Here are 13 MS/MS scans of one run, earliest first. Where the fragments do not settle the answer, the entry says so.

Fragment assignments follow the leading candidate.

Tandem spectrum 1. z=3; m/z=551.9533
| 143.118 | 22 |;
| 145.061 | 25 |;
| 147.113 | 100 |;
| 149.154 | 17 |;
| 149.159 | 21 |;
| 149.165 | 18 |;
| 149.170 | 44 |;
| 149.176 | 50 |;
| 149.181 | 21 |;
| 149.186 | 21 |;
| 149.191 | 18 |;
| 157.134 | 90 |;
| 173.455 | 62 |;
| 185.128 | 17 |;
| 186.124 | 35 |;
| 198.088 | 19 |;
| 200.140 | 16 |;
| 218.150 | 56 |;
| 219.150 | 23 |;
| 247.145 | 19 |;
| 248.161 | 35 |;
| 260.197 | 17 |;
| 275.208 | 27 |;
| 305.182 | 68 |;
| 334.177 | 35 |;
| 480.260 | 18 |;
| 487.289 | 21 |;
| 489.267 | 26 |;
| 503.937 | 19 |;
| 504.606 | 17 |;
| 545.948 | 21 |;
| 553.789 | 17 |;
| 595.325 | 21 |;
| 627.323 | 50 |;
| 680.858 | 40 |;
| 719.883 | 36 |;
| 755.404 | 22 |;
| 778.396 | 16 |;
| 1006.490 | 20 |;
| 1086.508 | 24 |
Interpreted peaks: y1 +K at 147.113; y2 +T at 248.161; y7 at 778.396; y9++ +GK[+14.0157] at 489.267; y10++ +E at 553.789; y11++ +F at 627.323; y13++ +GK at 719.883; y14++ +A at 755.404; y14+++ at 503.937; b2 +GS at 145.061; y9-H2O++ at 480.260; b3-H2O at 198.088; precursor-H2O+++ at 545.948
Top hit: GSAGKFEGK[+14.0157]DTTVNTK
Est. probability: 0.85
Runners-up: none
From protein: Fusobacterium outer membrane protein family (HMPREF0397_1154, D5RD69); Species: Fusobacterium nucleatum; Neutral mass: 1652.838 Da

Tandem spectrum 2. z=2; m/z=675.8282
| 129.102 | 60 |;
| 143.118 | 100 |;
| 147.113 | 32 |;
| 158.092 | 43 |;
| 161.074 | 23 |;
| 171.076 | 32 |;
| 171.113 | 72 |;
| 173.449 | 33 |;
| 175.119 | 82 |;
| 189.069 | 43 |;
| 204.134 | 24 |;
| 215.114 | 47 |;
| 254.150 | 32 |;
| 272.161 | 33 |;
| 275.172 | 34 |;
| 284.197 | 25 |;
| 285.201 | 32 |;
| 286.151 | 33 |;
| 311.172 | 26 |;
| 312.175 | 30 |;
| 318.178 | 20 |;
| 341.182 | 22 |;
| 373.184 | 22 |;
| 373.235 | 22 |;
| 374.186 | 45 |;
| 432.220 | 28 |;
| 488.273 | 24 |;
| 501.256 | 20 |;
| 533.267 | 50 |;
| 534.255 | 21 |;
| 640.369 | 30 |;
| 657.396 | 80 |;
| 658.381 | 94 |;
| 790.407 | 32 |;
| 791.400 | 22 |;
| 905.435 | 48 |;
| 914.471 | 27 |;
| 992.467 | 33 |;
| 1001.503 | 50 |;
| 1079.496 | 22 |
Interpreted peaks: y1 +K at 147.113; y2 +G at 204.134; y3 +N at 318.178; y4 +N at 432.220; y5 +T at 533.267; y8 +GSI at 790.407; y9 +N[+0.9840] at 905.435; y10 +S at 992.467; y11 +S at 1079.496; b2 +GL at 171.113; b3 +T at 272.161; y1-H2O at 129.102; b3-H2O at 254.150; b4-H2O at 341.182; a2 at 143.118
Top hit: GLTSSN[+0.9840]GSITNNGK
Est. probability: 0.95
Runners-up: none
From protein: Autotransporter domain-containing protein (HMPREF0397_1414, D5RDX9); Species: Fusobacterium nucleatum; Neutral mass: 1349.642 Da

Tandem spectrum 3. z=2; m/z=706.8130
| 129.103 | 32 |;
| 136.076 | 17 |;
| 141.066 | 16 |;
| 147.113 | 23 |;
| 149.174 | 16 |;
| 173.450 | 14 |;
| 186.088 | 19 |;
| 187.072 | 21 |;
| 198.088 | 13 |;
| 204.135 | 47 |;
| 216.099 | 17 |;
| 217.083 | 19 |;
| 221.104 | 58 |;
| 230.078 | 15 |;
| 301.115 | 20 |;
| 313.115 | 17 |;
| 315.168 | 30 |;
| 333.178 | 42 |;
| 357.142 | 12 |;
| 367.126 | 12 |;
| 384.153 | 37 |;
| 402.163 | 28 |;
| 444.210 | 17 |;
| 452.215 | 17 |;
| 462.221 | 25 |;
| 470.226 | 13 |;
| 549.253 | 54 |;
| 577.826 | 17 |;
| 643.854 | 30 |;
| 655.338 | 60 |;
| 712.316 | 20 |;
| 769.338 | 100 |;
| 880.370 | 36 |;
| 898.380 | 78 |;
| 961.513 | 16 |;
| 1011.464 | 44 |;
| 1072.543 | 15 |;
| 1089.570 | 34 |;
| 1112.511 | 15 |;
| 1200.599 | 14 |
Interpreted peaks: y1 +K at 147.113; y2 +G at 204.135; y3 +E at 333.178; y4 +E at 462.221; y5 +S at 549.253; y6 +Y at 712.316; y7 +G at 769.338; y8 +E at 898.380; y9 +L at 1011.464; y10 +T at 1112.511; b2 +AN[+0.9840] at 187.072; b3 +N at 301.115; b4 +T at 402.163; y1-H2O at 129.103; y3-H2O at 315.168; y4-H2O at 444.210; y8-H2O at 880.370; b4-H2O at 384.153; internal-NT-H2O at 198.088; internal-NT at 216.099; internal-SE at 217.083; internal-N[+0.9840]N at 230.078; Y immonium at 136.076
Top hit: AN[+0.9840]NTLEGYSEEGK
Est. probability: 0.80
Runners-up: ANN[+0.9840]TLEGYSEEGK - 0.20
From protein: MORN repeat protein (HMPREF0397_1393, D5RDV8); Species: Fusobacterium nucleatum; Neutral mass: 1411.611 Da

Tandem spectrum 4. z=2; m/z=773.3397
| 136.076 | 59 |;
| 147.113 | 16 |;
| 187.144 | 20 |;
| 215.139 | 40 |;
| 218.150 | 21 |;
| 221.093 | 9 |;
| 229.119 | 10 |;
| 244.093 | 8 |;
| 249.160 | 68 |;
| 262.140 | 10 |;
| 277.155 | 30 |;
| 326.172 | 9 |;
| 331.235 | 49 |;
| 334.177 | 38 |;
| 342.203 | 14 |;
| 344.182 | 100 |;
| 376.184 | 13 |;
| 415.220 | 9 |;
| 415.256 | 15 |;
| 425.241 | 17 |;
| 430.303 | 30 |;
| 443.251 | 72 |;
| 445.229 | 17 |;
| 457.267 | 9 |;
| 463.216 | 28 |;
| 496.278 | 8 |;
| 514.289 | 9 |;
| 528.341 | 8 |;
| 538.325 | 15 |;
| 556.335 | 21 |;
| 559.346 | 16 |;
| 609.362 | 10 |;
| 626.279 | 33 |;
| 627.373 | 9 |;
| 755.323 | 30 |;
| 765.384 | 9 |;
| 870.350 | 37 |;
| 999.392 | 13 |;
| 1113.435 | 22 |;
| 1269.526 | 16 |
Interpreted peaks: y1 +K at 147.113; y2 +D at 262.140; y3 +N at 376.184; y4 +S at 463.216; y5 +Y at 626.279; y6 +E at 755.323; y7 +N[+0.9840] at 870.350; y8 +E at 999.392; y9 +N at 1113.435; y11 +GV at 1269.526; b2 +LY at 277.155; b3 +G at 334.177; a2 at 249.160; internal-YG at 221.093; internal-NE at 244.093; Y immonium at 136.076
Top hit: LYGVNEN[+0.9840]EYSNDK
Est. probability: 0.99
Runners-up: none
From protein: Fructose-bisphosphate aldolase class 1 (fda, Q8RGH3); Species: Fusobacterium nucleatum; Neutral mass: 1544.665 Da

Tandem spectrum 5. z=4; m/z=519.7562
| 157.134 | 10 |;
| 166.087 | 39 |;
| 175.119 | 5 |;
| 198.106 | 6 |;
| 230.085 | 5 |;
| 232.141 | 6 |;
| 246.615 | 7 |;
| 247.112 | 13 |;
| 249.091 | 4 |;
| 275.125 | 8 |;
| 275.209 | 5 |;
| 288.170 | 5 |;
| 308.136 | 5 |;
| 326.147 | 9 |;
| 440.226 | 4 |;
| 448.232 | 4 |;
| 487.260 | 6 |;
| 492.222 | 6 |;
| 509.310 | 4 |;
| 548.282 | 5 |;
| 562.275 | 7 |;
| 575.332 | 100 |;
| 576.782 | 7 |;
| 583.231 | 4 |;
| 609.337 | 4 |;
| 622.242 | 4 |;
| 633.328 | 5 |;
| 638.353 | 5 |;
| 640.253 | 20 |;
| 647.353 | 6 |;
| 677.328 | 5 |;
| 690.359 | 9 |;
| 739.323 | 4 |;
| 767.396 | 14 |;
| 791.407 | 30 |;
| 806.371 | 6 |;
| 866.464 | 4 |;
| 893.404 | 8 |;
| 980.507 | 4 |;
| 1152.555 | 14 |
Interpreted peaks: y2 +KK at 275.209; y4 +AY at 509.310; y5 +E at 638.353; y6 +E at 767.396; y7 +V at 866.464; y8 +N at 980.507; y10 +GD at 1152.555; y10++ at 576.782; y11++ +L at 633.328; b3 +HST at 326.147; b5 +PC[+57.0215] at 583.231; b6 +G at 640.253; b7 +V at 739.323; b3-H2O at 308.136; b6-H2O at 622.242
Top hit: HSTPC[+57.0215]GVALGDNVEEAYKK at M+1
Est. probability: 0.99
Runners-up: none
From protein: Bifunctional purine biosynthesis protein PurH (purH, D5RA24); Species: Fusobacterium nucleatum; Neutral mass: 2074.996 Da (M+1 peak)

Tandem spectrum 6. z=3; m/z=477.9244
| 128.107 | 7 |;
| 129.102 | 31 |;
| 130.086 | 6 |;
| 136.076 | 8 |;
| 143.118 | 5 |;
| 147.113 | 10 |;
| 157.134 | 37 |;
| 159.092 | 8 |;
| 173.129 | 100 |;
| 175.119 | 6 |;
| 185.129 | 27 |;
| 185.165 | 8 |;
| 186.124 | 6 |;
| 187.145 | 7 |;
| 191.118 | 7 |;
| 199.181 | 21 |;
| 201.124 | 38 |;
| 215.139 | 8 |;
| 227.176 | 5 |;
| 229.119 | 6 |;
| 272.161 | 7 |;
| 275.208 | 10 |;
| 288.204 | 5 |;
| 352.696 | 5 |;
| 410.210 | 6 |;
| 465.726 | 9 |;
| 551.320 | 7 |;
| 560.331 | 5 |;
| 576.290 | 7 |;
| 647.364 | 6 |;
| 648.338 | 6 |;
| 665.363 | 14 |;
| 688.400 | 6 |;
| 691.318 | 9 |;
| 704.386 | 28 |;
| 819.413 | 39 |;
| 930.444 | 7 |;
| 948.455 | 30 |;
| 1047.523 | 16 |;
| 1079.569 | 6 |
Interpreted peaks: y1 +K at 147.113; y4 +WAR at 560.331; y5 +S at 647.364; y6 +G at 704.386; y6++ at 352.696; y7 +N[+0.9840] at 819.413; y7++ at 410.210; y8 +E at 948.455; y9 +V at 1047.523; b2 +TV at 201.124; b3 +A at 272.161; y1-H2O at 129.102; y1-NH3 at 130.086; y8-H2O at 930.444; y8-H2O++ at 465.726; a2 at 173.129; internal-AI-CO at 157.134; internal-AI at 185.129; internal-VE at 229.119; W immonium at 159.092
Top hit: TVAIVEN[+0.9840]GSWARK
Est. probability: 0.99
Runners-up: none
From protein: Metallo-beta-lactamase domain protein (HMPREF0397_1186, D5RDA1); Species: Fusobacterium nucleatum; Neutral mass: 1430.751 Da

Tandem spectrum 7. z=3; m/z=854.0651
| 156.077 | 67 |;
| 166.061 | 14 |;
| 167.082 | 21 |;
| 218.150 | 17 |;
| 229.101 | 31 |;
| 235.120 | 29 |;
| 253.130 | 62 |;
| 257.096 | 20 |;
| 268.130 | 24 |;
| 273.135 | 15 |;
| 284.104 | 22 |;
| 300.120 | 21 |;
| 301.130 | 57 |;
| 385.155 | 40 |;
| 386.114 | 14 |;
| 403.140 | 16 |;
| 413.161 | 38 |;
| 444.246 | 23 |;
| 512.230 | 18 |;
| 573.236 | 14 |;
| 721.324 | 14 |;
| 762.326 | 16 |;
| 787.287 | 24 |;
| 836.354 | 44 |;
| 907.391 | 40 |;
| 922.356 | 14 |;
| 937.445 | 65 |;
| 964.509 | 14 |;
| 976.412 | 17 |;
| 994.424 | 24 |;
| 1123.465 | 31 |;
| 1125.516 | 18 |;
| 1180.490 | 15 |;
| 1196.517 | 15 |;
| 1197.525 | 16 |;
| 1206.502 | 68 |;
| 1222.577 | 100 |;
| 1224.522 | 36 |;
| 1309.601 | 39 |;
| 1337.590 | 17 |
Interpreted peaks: y2 +AK at 218.150; y8 at 937.445; y10 +ST at 1125.516; y11 +P at 1222.577; b6 at 721.324; b7 +D at 836.354; b8 +A at 907.391; b9 +S at 994.424; b10 +E at 1123.465; b11 +T at 1224.522; b12 +I at 1337.590; b9-H2O at 976.412; b11-H2O at 1206.502; a11 at 1196.517; a12 at 1309.601; internal-PSQME at 573.236; a11 M+1 at 1197.525
Top hit: FNTRSDDASETIPSTPSQMEFAK at M+1
Est. probability: 0.90
Runners-up: none
From protein: Peptidase T (pepT, P58794); Species: Fusobacterium nucleatum; Neutral mass: 2559.173 Da (M+1 peak)

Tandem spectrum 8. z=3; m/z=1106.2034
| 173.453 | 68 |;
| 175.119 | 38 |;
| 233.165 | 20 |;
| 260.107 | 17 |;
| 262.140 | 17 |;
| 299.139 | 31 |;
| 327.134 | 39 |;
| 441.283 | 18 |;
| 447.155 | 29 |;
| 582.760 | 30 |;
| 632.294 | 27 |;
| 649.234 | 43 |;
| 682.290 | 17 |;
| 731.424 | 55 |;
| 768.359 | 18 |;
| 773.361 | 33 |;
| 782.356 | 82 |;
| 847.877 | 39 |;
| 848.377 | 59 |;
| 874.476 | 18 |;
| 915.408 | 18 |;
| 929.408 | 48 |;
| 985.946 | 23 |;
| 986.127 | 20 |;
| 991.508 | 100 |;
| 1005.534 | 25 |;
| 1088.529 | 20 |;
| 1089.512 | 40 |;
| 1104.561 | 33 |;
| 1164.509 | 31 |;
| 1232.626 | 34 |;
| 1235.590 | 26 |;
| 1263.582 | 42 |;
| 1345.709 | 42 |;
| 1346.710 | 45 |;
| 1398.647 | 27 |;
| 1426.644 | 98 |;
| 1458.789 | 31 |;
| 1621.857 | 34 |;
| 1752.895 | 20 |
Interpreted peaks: y7 at 874.476; y9 +TE at 1104.561; y10 +Q at 1232.626; y11 +I at 1345.709; y12 +I at 1458.789; y13 +Y at 1621.857; y14 +M at 1752.895; b2 +MQ at 260.107; b6 at 773.361; b9 +NYN at 1164.509; b9++ at 582.760; b10 +V at 1263.582; b10++ at 632.294; b11 +Y at 1426.644; b12++ +H at 782.356; b13++ +M at 847.877; b14++ +Y at 929.408; b15++ +I at 985.946; a10 at 1235.590; a11 at 1398.647; b13++ M+1 at 848.377; y11 M+1 at 1346.710
Top hit: MQLREDNYNVYHMYIIQTENRNELTK at M+1
Est. probability: 0.90
Runners-up: none
From protein: DegT/DnrJ/EryC1/StrS aminotransferase family protein (degT, D5RFH1); Species: Fusobacterium nucleatum; Neutral mass: 3315.588 Da (M+1 peak)

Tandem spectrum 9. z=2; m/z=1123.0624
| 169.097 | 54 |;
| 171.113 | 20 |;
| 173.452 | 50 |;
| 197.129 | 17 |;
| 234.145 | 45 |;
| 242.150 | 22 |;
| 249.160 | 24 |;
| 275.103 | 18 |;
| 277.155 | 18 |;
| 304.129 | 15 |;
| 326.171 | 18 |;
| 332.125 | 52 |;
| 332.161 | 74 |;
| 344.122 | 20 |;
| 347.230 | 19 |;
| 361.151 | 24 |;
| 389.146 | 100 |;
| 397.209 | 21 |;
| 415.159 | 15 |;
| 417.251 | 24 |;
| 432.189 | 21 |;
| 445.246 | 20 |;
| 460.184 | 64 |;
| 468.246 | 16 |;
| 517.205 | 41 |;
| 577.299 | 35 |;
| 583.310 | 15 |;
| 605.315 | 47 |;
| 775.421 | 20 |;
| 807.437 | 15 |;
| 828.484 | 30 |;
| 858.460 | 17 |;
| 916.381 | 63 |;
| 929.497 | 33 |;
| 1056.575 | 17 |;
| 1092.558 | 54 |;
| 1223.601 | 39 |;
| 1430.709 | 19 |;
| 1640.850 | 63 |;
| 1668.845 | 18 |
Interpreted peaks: y5 at 577.299; b7 at 807.437; b15 at 1668.845; y11-NH3 at 1223.601; a15 at 1640.850
Top hit: STYLVSRPTFVAC[+57.0215]SVPAYLN
Est. probability: 0.50
Runners-up: none
Neutral mass: 2244.110 Da

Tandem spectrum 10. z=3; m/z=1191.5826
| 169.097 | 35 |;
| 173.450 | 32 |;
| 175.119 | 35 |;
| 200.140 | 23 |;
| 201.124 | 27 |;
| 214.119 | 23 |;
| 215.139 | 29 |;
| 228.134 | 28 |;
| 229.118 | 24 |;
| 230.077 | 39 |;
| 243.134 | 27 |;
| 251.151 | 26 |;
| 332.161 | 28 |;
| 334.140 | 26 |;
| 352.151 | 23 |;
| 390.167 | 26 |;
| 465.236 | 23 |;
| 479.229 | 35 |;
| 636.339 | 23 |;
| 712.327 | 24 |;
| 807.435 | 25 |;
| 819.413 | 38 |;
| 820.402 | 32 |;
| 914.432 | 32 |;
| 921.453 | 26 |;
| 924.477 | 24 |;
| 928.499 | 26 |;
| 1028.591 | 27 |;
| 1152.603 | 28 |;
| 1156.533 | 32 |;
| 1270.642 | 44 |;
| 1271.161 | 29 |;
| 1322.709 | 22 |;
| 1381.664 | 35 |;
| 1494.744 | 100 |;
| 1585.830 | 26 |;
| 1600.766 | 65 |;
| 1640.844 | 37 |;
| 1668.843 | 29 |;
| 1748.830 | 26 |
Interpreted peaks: y1 +R at 175.119; y7 at 820.402; y8 +T at 921.453; b2 +EL at 243.134; a2 at 215.139
Top hit: ELGGILQQC[+57.0215]IHN[+0.9840]GFGLHEFKEELTGPEYAQR at M+1
Est. probability: 0.35
Runners-up: none
Neutral mass: 3571.726 Da (M+1 peak)

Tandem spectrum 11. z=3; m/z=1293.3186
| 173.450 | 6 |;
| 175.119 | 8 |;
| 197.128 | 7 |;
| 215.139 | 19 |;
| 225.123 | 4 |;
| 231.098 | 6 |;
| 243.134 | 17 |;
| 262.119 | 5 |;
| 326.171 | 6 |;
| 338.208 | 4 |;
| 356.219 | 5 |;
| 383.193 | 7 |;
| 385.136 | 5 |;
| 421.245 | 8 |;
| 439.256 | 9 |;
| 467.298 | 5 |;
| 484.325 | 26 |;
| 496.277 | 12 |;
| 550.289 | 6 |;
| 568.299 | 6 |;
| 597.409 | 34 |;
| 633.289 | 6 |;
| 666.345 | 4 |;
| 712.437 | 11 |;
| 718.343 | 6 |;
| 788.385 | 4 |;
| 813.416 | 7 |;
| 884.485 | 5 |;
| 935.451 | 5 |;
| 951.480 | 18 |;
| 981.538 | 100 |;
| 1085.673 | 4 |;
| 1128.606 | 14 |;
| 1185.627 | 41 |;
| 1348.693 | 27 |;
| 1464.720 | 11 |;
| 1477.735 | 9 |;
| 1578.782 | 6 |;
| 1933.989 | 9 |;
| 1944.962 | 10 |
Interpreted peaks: y1 +R at 175.119; y4 +PVI at 484.325; y5 +I at 597.409; y6 +D at 712.437; y8 +GD at 884.485; y9 +P at 981.538; y10 +F at 1128.606; y11 +G at 1185.627; y12 +Y at 1348.693; y13 +E at 1477.735; y14 +T at 1578.782; y17 +ELL at 1933.989; y4-NH3 at 467.298; internal-PV at 197.128; internal-LT at 215.139; internal-EL-H2O at 225.123; internal-TE at 231.098; internal-EL at 243.134; internal-DIP at 326.171; internal-ELL-H2O at 338.208; internal-ELL at 356.219; internal-PGDD at 385.136
Top hit: MVEDEELLELVEMEVRELLTEYGFPGDDIPVIR
Est. probability: 0.90
Runners-up: none
From protein: Elongation factor Tu (tuf, Q8R603); Species: Fusobacterium nucleatum; Neutral mass: 3876.934 Da; Cleavage: one end was not made by the enzyme

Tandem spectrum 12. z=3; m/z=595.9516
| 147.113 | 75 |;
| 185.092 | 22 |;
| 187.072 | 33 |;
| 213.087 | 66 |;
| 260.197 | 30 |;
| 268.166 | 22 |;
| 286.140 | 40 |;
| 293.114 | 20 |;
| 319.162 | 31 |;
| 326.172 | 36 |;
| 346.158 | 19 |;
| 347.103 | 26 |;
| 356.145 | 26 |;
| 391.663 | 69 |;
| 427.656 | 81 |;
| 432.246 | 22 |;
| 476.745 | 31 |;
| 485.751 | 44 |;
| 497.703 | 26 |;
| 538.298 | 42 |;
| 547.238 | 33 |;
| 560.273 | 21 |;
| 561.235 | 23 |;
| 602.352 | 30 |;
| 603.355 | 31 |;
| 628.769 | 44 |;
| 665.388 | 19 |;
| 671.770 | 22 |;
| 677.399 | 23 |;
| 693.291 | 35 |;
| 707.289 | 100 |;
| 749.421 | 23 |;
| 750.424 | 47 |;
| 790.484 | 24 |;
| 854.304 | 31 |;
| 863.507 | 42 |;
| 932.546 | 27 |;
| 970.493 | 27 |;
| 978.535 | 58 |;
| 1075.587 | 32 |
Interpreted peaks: y1 +K at 147.113; y2 +L at 260.197; y5 +YEL at 665.388; y8 +PAV at 932.546; b3 +AC[+57.0215]D at 347.103; b8 at 854.304
Top hit: AC[+57.0215]DALGLDPAVYELLK + a calcium ion in place of two protons (+37.947 Da) (site open)
Est. probability: 0.40
Runners-up: none
Neutral mass: 1784.833 Da

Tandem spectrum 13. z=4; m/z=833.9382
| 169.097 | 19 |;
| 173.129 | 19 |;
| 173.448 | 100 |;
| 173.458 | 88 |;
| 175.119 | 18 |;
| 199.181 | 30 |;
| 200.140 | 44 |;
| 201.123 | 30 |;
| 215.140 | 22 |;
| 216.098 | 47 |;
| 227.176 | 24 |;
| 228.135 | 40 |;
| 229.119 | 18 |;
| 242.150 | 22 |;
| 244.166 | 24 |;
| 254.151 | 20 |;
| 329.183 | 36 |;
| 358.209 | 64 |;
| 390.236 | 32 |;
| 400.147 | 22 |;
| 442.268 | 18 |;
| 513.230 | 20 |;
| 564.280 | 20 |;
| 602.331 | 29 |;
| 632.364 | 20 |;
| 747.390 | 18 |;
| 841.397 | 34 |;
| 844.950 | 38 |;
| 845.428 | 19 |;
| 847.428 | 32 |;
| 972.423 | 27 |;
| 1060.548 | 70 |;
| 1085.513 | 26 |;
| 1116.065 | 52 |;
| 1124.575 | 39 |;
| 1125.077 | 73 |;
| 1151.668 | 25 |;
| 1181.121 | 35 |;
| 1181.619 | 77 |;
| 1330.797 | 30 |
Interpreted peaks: y4 at 390.236; y6 +IE at 632.364; y7 +D at 747.390; y19++ at 1060.548; y20++ +Q at 1124.575; y21++ +I at 1181.121; y2-H2O at 200.140; y2-NH3 at 201.123; y20-NH3++ at 1116.065; b5-H2O at 400.147; b6-H2O at 513.230; internal-LSQ at 329.183; internal-ILSQ at 442.268; y20++ M+1 at 1125.077; y21++ M+1 at 1181.619
Top hit: GN[+0.9840]SGTILSQIIQGFLDAVRDKEEIDIETAAK
Est. probability: 0.55
Runners-up: none
Neutral mass: 3331.724 Da

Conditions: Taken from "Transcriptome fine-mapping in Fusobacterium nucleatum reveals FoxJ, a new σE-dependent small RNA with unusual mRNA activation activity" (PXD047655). Sample origin: Fusobacterium nucleatum subsp. nucleatum ATCC 23726. Experimental condition: strain: ATCC 23726; material: cells; genome: NZ_CP028109.1. Protein cleavage by trypsin. The fragmentation method was HCD, and the measurements were made on Orbitrap Fusion.